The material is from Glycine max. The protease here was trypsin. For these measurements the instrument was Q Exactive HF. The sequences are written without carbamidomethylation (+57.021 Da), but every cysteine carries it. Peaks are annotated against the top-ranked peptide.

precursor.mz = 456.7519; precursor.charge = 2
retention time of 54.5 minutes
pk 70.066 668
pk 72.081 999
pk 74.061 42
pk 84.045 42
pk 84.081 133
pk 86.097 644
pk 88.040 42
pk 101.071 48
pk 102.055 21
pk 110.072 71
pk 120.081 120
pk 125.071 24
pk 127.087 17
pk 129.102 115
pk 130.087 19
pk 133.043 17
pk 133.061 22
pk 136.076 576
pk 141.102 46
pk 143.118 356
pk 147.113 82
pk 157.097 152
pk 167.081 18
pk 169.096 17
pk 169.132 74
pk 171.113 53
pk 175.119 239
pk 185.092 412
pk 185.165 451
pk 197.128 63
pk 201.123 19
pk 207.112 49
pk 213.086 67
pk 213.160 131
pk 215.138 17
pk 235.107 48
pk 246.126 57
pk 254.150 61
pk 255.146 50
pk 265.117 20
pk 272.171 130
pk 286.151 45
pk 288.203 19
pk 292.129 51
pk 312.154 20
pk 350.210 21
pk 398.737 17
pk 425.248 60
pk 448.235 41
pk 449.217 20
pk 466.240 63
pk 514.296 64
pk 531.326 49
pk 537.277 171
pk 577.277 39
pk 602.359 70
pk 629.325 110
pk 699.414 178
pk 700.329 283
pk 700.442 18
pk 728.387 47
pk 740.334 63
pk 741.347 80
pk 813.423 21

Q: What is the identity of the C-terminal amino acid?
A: It is arginine (R).

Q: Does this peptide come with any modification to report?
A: No reportable modification.

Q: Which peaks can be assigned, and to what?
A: 175.12: y1 +R; 466.24: y3 +YQ; 537.28: y4 +A; 813.42: y6 +LY; 213.16: b2 +VL; 286.15: y2-NH3; 449.22: y3-NH3; 185.17: a2; 448.24: parent-NH3++; 207.11: internal YA-CO; 235.11: internal YA; 292.13: internal YQ; 72.08: V immonium; 84.05: Q-NH3 immonium; 86.10: L/I immonium; 101.07: Q immonium; 136.08: Y immonium

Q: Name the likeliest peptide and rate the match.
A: VLYAYQR
Reliability: 98%

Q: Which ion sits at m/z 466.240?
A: The peak at m/z 466.240 is y3: the last 3 residues (YQR), charge 1+.